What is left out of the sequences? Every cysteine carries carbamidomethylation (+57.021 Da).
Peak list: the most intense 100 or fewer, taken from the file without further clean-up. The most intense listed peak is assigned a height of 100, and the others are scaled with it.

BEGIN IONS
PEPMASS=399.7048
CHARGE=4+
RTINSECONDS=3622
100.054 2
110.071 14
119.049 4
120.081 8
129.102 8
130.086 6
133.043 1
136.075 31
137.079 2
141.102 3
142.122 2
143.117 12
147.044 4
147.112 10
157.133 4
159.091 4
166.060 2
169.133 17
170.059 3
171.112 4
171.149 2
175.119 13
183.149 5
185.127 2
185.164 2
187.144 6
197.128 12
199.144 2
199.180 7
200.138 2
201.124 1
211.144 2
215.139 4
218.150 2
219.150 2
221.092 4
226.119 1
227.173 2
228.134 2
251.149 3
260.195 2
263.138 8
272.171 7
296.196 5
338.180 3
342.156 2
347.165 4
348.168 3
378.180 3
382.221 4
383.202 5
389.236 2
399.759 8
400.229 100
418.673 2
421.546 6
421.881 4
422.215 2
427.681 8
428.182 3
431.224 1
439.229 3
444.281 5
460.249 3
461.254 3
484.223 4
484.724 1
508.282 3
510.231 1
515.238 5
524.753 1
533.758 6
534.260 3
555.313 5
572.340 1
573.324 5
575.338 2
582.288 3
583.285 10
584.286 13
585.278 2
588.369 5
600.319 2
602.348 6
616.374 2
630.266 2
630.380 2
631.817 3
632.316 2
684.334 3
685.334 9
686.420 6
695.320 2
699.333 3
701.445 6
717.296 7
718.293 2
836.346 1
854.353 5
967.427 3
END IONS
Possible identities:
1. YGIPVVLHSDHCAK (99%)
PTMs: only the fixed ones
Elemental formula: C71H110N20O20S
Backbone bonds with an ion: 12 of 13
Peptide ends: one end was not made by the enzyme
Order not shown by the fragments: Y1-G2
Annotation:
110.071  immonium H
129.102  y1-H2O
130.086  y1-NH3
133.043  immonium C(cam)
136.075  immonium Y
137.079  immonium Y M+1
147.112  y1
200.138  y2-H2O
201.124  y2-NH3
218.150  y2
221.092  b2
296.196  internal-PVV
338.180  internal-LHS
378.180  y3
418.673  y7-H2O²⁺
421.546  y11³⁺
421.881  y11³⁺ M+1
422.215  y11³⁺ M+2
427.681  y7²⁺
428.182  y7²⁺ M+1
431.224  b4
484.223  y8²⁺
484.724  y8²⁺ M+1
515.238  y4
524.753  y9-H2O²⁺
533.758  y9²⁺
534.260  y9²⁺ M+1
583.285  y10²⁺
630.266  y5
631.817  y11²⁺
632.316  y11²⁺ M+1
717.296  y6
718.293  y6 M+1
836.346  y7-H2O
854.353  y7
967.427  y8

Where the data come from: enzyme=trypsin. Fragmentation was done with HCD.